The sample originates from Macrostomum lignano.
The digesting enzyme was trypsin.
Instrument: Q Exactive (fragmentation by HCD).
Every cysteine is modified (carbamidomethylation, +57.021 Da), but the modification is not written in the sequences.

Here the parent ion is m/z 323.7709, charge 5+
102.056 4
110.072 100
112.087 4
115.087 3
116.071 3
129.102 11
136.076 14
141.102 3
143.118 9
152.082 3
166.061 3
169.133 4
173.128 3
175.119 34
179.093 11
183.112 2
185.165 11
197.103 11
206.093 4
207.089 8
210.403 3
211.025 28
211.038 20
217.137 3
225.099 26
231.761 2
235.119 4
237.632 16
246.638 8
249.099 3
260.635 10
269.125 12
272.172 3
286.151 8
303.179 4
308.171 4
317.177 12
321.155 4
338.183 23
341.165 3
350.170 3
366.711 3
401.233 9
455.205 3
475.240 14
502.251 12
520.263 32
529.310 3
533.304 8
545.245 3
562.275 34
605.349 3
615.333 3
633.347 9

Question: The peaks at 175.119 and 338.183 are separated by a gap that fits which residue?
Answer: A gap of 163.064 fits tyrosine (Y), residue mass 163.063.

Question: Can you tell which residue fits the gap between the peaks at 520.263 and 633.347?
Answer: Gap 113.084: leucine or isoleucine (L/I), residue mass 113.084.

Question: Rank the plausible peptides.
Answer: ERPHLVPSHSHYR
P(correct): 99%

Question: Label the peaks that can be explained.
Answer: a1 (102.056); imm(H) (110.072); imm(R-NH3) (112.087); imm(Y) (136.076); y1 (175.119); internal-SH-CO (197.103); internal-SH-H2O (207.089); internal-SH (225.099); internal-PH (235.119); b4++ (260.635); b2-NH3 (269.125); b2 (286.151); b5-H2O++ (308.171); b5++ (317.177); y2-NH3 (321.155); y2 (338.183); y5-H2O++ (341.165); y5++ (350.170); b6++ (366.711); y3 (475.240); b4-H2O (502.251); b4 (520.263); y4-NH3 (545.245); y4 (562.275); a5 (605.349); b5-H2O (615.333); b5 (633.347)

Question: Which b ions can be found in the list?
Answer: b2, b4, b5 and b6.

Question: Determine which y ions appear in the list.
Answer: y1, y2, y3, y4 and y5.